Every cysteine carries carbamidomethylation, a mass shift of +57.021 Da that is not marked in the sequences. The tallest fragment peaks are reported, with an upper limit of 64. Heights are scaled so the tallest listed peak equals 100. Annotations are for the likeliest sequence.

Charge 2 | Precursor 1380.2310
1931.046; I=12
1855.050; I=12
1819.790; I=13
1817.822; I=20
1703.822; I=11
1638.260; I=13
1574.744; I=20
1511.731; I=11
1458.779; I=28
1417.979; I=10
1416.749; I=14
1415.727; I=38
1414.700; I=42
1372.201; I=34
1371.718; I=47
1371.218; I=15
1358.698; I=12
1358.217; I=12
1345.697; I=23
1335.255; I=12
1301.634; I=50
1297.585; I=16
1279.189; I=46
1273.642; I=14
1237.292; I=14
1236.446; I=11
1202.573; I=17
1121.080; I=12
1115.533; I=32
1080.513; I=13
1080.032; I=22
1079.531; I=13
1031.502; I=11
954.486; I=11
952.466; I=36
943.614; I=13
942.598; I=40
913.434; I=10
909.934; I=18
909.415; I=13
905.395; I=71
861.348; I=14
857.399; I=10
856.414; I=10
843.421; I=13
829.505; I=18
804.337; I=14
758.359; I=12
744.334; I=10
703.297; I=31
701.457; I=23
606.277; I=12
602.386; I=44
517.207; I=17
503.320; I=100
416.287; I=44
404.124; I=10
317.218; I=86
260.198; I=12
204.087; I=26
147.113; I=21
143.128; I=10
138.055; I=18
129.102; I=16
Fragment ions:
147.113  y1 +K
260.198  y2 +I
317.218  y3 +G
416.287  y4 +V
503.320  y5 +S
602.386  y6 +V
701.457  y7 +V
829.505  y8 +Q
942.598  y9 +I
1345.697  y13
1458.779  y14 +L
1855.050  y18
1279.189  y24²⁺
703.297  b6
804.337  b7 +T
905.395  b8 +T
1115.533  b10 +PL
1202.573  b11 +S
1301.634  b12 +V
1414.700  b13 +L
1574.744  b14 +C
1817.822  b17 +GAD
909.415  b17²⁺
1079.531  b20²⁺ +IQV
129.102  y1-H2O
1273.642  a12
1371.218  p-H2O²⁺
1371.718  p-NH3²⁺
404.124  internal CGAD
1080.032  b20²⁺ 13C
Top hit: SDTQRDTTPLSVLCGADIQVVSVGIK
Probability: 90%
Modified residues: only the fixed ones | Calculated mass: 2758.4171 Da | Precursor error: +11.0 ppm | Taxon: Mus musculus

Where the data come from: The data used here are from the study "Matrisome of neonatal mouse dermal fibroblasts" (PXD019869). organism=Mus musculus. The study compares the protein composition of extracellular matrices deposited in vitro by neonatal mouse dermal fibroblasts from wild-type, Spag17 heterozygous and Spag17 knockout mice. Cell-derived matrices were decellularized and analysed by label-free LC-MS/MS proteomics. Protease for the digest: trypsin. Measured on LTQ Orbitrap Velos.